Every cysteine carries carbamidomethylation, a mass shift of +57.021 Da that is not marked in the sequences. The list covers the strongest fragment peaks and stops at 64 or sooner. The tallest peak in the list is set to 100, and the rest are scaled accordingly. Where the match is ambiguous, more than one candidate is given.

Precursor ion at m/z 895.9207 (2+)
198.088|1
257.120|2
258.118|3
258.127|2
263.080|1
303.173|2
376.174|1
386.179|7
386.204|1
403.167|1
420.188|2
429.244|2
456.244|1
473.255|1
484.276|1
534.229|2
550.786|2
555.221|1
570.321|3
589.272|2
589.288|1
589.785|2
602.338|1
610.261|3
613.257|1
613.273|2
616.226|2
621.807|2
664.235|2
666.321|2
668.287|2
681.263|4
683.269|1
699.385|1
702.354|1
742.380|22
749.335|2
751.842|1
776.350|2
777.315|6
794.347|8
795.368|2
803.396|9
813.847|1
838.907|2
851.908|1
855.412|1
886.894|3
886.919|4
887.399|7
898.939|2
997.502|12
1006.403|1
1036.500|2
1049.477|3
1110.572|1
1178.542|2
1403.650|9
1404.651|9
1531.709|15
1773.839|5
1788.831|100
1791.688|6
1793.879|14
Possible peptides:
1. NAAYNM[Oxidation]LPSAPINDQR (prob. 99%)
Mods: oxidation on M6; Elemental formula: C75H119N23O26S; Calculated monoisotopic mass: 1789.8417 Da; Precursor mass error: -8.3 ppm; Bond coverage: 9 of 15; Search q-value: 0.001; Protein's organism: Akkermansia muciniphila
Annotated peaks:
198.088|1 <?>
257.120|2 <b3>
258.118|3 <?>
258.127|2 <?>
263.080|1 <?>
303.173|2 <y2>
376.174|1 <?>
386.179|7 <?>
386.204|1 <?>
403.167|1 <b4-NH3>
420.188|2 <b4>
429.244|2 <?>
456.244|1 <?>
473.255|1 <?>
484.276|1 <?>
534.229|2 <b5>
550.786|2 <?>
555.221|1 <?>
570.321|3 <?>
589.272|2 <?>
589.288|1 <?>
589.785|2 <?>
602.338|1 <?>
610.261|3 <?>
613.257|1 <?>
613.273|2 <?>
616.226|2 <?>
621.807|2 <?>
664.235|2 <b6-NH3>
666.321|2 <?>
668.287|2 <?>
681.263|4 <b6>
683.269|1 <?>
699.385|1 <?>
702.354|1 <?>
742.380|22 <y6>
749.335|2 <?>
751.842|1 <?>
776.350|2 <b7-H2O>
777.315|6 <b7-NH3>
794.347|8 <b7>
795.368|2 <?>
803.396|9 <y14^2>
813.847|1 <?>
838.907|2 <y15^2>
851.908|1 <?>
855.412|1 <?>
886.894|3 <?>
886.919|4 <precursor-H2O^2>
887.399|7 <precursor-NH3^2>
898.939|2 <?>
997.502|12 <y9>
1006.403|1 <?>
1036.500|2 <?>
1049.477|3 <b10>
1110.572|1 <y10>
1178.542|2 <?>
1403.650|9 <?>
1404.651|9 <?>
1531.709|15 <?>
1773.839|5 <?>
1788.831|100 <?>
1791.688|6 <?>
1793.879|14 <?>

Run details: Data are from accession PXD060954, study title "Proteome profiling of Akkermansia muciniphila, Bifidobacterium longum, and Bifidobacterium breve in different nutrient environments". Sample species: Akkermansia muciniphila ATCC BAA-835. Experimental condition: strain: ATCC BAA-835; treatment: monoculture; medium: BHI base medium; material: cell pellet; time: 24 h. For digestion, trypsin was used. MS instrument: timsTOF Pro.